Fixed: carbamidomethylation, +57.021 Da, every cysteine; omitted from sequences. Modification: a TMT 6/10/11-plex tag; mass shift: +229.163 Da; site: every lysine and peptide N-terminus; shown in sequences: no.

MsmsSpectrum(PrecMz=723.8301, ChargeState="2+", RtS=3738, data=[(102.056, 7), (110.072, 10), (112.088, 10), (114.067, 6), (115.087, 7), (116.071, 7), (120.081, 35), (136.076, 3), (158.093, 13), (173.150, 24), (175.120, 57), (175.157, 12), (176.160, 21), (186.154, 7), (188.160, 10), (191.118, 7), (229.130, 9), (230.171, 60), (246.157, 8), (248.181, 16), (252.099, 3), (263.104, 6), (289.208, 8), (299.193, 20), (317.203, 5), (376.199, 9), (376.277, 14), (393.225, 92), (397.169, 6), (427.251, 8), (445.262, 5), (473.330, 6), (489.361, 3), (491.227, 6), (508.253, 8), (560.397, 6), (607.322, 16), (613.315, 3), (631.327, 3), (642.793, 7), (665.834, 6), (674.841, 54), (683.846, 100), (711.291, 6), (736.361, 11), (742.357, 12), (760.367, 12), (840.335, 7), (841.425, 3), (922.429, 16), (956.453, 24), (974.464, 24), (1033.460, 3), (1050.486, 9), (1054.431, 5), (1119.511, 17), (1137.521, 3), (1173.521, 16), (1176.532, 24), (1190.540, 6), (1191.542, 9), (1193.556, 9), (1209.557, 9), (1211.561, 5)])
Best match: S(+79.97)QGEEVDFAR (prob. 99%)
Mods: phosphorylation on S1
Molecular formula: C55[13C]4H93N15[15N]O24P
Calculated monoisotopic mass: 1445.6391 Da
Precursor error: +4.5 ppm
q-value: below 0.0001
Protein: N(G),N(G)-dimethylarginine dimethylaminohydrolase 1 (Ddah1, Q9CWS0)
Location: 33-42
Neutral mass: 1445.646 Da
Stretches of unproven order: G3-E4
Matched peaks: y(3) at 393.225 | intact tag at 230.171 | y(1) at 175.120 | precursor-H3PO4++ at 674.841 | imm F at 120.081 | b(7)-H3PO4 at 956.453 | y(5) at 607.322 | y(8) at 922.429 | y(1)-NH3 at 158.093 | b(5)-H3PO4 at 742.357 | y(6) at 736.361 | imm R-NH3 at 112.088 | y(2)-NH3 at 229.130 | y(3)-NH3 at 376.199 | y(9) at 1050.486 | b(2)-H3PO4 at 427.251 | y(2) at 246.157 | y(4) at 508.253 | imm E at 102.056 | b(5) at 840.335 | b(4) at 711.291 | internal-DF at 263.104 | b(1) at 397.169 | y(4)-NH3 at 491.227 | b(7) at 1054.431 | b(6)-H3PO4 at 841.425 | b(4)-H3PO4 at 613.315 | y(9)-NH3 at 1033.460

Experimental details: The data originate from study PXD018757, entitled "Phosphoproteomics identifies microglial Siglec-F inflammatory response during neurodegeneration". Sample source (organism): Mus musculus. Experimental condition: method: TMT labelled, phosphopeptide enrichment, LC-MS/MS. Enzyme: trypsin. MS2 fragmentation method: HCD.